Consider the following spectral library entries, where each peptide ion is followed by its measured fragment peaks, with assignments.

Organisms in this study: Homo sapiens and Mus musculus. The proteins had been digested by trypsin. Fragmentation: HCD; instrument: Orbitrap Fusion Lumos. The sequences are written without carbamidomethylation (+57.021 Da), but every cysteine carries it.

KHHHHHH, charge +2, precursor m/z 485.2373
(155.093,2) (156.077,100)[y1] (221.140,6) (231.124,51)
(247.131,8) (248.151,5)[b2-H2O] (249.135,6)[b2-NH3] (258.099,12)
(266.162,28)[b2] (275.126,88)[y2-H2O] (284.131,2)[y4^2] (293.136,29)[y2]
(303.121,7) (329.658,2) (343.655,3) (352.660,23)[y5^2]
(375.226,2)[a3] (385.210,16)[b3-H2O] (393.705,7) (394.174,35)
(395.158,3) (398.187,3) (403.221,20)[b3] (403.671,3)
(407.703,10)[b6^2] (412.185,26)[y3-H2O] (416.708,21) (421.190,56)[y6^2]
(426.182,4) (430.195,34)[y3] (440.180,10) (462.235,8)
(467.227,2) (467.719,4) (476.232,17)[parent-H2O^2] (476.728,5)[parent-NH3^2]
(495.258,3) (512.285,4)[a4] (521.248,6) (522.268,8)[b4-H2O]
(531.233,2) (532.217,4) (540.280,19)[b4] (549.244,25)[y4-H2O]
(559.228,2) (567.254,43)[y4] (577.238,5) (632.317,3)
(649.343,7)[a5] (658.307,5) (659.327,7)[b5-H2O] (660.318,2)[b5-NH3]
(669.276,3) (677.338,25)[b5] (686.302,18) (704.312,74)[y5]
(714.297,4) (769.377,2) (786.402,16)[a6] (796.386,8)[b6-H2O]
(797.376,3)[b6-NH3] (814.397,47)[b6] (832.407,19) (841.371,11)[y6]
Match confidence: confident, 99%

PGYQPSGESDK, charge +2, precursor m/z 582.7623
(147.113,8)[y1] (153.705,2) (155.081,15)[b2] (160.042,6)
(171.047,2) (175.139,2) (176.020,7) (178.053,36)
(178.273,12) (178.283,15) (179.007,2) (189.999,3)
(193.097,3) (194.030,2) (210.025,3) (212.040,2)
(244.165,3) (262.057,22) (262.139,3)[y2] (292.129,6)[int(YQ)]
(315.677,5) (318.145,18)[b3] (325.088,2) (335.171,9)
(339.774,2) (349.172,7)[y3] (354.068,4) (370.226,3)
(371.076,3) (382.112,2) (384.224,13) (392.737,3)
(401.182,4) (418.208,7)[a4] (446.203,33)[b4] (499.733,3)
(499.984,5) (500.235,5) (535.237,4)[y5] (546.724,11)
(573.214,7)[int(PSGESD)] (591.223,3) (622.266,7)[y6] (683.303,3)
(701.308,6)[y7-H2O] (719.320,100)[y7] (723.276,2) (829.369,4)[y8-H2O]
(830.351,13)[y8-NH3] (847.376,8)[y8] (871.189,2) (891.424,3)
(956.793,2) (964.350,3) (1010.439,13)[y9] (1018.410,3)[b10]
(1044.972,2) (1067.461,33)[y10] (1070.188,2)
Match confidence: confident, 99%

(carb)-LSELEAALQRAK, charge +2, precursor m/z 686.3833
(147.113,16)[y1] (157.097,13)[b1] (178.271,8) (178.281,32)
(197.129,8) (199.071,8)[int(SE-H2O)] (201.123,11)[y2-NH3] (207.113,7)
(212.103,6) (215.139,9)[int(EL-CO)] (217.082,10)[int(SE)] (218.150,7)[y2]
(226.119,16)[b2-H2O] (228.134,6) (242.150,6)[int(LQ)] (243.134,10)[int(EL)]
(244.130,12)[b2] (284.172,7) (299.171,6) (330.167,10)[int(SEL)]
(355.162,43)[b3-H2O] (373.172,46)[b3] (374.251,16)[y3] (402.198,10)
(441.243,6) (459.207,19)[int(SELE)] (486.257,33)[b4] (494.723,7)
(500.301,17)[y9^2] (502.310,24)[y4] (515.283,10) (527.209,6)
(564.824,13)[y10^2] (608.339,44)[y11^2] (615.299,17)[b5] (615.394,35)[y5]
(619.301,9) (626.278,8) (628.367,10) (633.634,6)
(655.878,6) (664.881,75) (677.379,9)[parent-H2O^2] (677.871,75)[parent-NH3^2]
(697.314,14) (699.405,12) (757.468,82)[y7] (770.441,27)
(798.421,7) (881.474,15) (886.511,100)[y8] (898.499,34)
(906.455,7) (907.468,9) (917.399,11) (988.440,8)
(997.568,18) (999.594,44)[y9] (1068.602,10) (1076.560,9)
(1128.636,14)[y10] (1196.660,7) (1197.658,10)[y11-H2O] (1215.667,23)[y11]
Match confidence: probable, 90%